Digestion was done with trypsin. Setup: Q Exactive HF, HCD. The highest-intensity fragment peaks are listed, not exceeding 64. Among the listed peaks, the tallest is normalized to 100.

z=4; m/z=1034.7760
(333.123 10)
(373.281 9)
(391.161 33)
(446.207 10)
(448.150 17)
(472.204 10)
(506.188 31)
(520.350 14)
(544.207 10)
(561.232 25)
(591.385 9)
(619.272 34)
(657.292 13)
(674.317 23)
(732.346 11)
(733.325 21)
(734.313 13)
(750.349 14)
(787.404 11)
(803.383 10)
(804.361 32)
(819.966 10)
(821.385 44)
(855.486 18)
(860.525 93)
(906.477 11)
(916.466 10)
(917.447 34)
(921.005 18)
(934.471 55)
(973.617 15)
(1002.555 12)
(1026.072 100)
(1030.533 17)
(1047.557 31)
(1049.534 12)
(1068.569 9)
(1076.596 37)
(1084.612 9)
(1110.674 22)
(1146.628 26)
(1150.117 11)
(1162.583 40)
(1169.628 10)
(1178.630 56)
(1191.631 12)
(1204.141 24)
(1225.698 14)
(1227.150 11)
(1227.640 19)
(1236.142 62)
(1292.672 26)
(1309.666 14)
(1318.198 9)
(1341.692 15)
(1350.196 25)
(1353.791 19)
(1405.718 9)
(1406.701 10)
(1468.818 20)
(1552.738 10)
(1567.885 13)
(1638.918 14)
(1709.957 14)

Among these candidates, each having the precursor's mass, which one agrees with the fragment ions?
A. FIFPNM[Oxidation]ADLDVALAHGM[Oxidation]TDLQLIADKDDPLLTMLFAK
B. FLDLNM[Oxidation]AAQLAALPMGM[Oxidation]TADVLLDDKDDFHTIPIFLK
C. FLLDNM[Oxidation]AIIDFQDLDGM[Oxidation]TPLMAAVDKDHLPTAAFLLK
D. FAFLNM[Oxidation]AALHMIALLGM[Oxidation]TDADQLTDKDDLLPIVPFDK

C fits best.

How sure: 0.99
Fragment matches: 373.281 (y3), 520.350 (y4), 591.385 (y5), 860.525 (y8), 973.617 (y9), 1110.674 (y10), 1225.698 (y11), 1353.791 (y12), 1468.818 (y13), 1567.885 (y14), 1638.918 (y15), 819.966 (y15(2+)), 1709.957 (y16), 855.486 (y16(2+)), 921.005 (y17(2+)), 1026.072 (y19(2+)), 1076.596 (y20(2+)), 1150.117 (y21(2+)), 1178.630 (y22(2+)), 1236.142 (y23(2+)), 1292.672 (y24(2+)), 1350.196 (y25(2+)), 750.349 (b6), 821.385 (b7), 934.471 (b8), 1047.557 (b9), 1162.583 (b10), 1309.666 (b11), 1552.738 (b13), 1146.628 (y22-CH4SO(2+)), 1169.628 (y22-H2O(2+)), 1204.141 (y23-CH4SO(2+)), 1227.640 (y23-NH3(2+)), 1318.198 (y25-CH4SO(2+)), 1341.692 (y25-NH3(2+)), 1405.718 (y26-NH3(2+)), 732.346 (b6-H2O), 733.325 (b6-NH3), 803.383 (b7-H2O), 804.361 (b7-NH3), 916.466 (b8-H2O), 917.447 (b8-NH3), 906.477 (a8), 333.123 (int(NM[Oxidation]A)), 391.161 (int(DFQ)), 446.207 (int(NM[Oxidation]AI)), 448.150 (int(DNM[Oxidation]A)), 472.204 (int(QDLD)), 506.188 (int(DFQD))